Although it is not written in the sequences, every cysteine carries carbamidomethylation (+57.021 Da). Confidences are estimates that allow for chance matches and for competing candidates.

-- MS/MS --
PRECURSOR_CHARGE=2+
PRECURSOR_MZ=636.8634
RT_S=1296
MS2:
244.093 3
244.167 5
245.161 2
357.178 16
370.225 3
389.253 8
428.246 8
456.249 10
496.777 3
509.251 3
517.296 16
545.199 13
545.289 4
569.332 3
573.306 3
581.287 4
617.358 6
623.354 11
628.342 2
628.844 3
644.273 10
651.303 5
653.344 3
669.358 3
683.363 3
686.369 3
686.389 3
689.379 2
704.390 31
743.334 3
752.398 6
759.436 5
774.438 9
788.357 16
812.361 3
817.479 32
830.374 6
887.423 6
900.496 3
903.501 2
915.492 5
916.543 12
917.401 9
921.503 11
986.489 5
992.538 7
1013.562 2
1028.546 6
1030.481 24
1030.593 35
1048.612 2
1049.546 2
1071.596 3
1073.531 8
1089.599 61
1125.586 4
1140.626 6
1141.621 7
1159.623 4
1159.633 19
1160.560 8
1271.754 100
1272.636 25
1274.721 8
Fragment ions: 389.253 = y3; 617.358 = y5; 704.390 = y6; 817.479 = y7; 916.543 = y8; 1030.593 = y9; 1159.633 = y10; 357.178 = b3; 456.249 = b4; 569.332 = b5; 686.389 = y6-H2O; 1013.562 = y9-NH3; 1141.621 = y10-H2O; 628.342 = precursor-NH3++; 628.844 = precursor-NH3++ isotope
Ranking:
#1 IENVISVENKK, almost certain, 99%
Elemental formula: C55H97N15O19
Calculated mass: 1271.7085 Da
Error: +2.9 ppm
Explained intensity: 29%
Cleavages seen: 7 of 10
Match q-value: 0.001
Order not fixed by the main ion series: V7-E8, N9-K11

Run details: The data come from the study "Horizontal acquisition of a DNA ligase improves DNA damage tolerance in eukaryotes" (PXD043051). The specimen is from Adineta vaga. Conditions of this sample: material: whole animal soluble protein extract. Peptides were generated by digestion with trypsin. Instrument for these spectra: timsTOF Pro.